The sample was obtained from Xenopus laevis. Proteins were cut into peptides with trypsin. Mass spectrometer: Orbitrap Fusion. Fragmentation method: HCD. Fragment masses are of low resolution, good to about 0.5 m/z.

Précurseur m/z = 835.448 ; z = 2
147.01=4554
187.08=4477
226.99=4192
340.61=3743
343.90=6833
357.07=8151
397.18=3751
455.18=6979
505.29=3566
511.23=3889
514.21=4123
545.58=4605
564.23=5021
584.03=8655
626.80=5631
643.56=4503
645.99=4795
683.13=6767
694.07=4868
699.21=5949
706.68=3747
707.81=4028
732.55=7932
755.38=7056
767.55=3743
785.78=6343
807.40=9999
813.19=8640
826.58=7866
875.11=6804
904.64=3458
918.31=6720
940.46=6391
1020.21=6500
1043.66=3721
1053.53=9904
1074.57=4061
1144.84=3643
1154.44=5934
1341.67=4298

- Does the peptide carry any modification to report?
  Modifications to report: none.

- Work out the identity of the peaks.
  147.01  y1
397.18  y3
511.23  y4
699.21  y6
940.46  y8
1053.53  y9
1154.44  y10
826.58  prec-18^2+

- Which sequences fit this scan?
  #1 TGVSGNTIQLSTNHIK 0.99

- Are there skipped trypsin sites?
  There are none.

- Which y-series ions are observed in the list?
  y1, y3, y4, y6, y8, y9 and y10.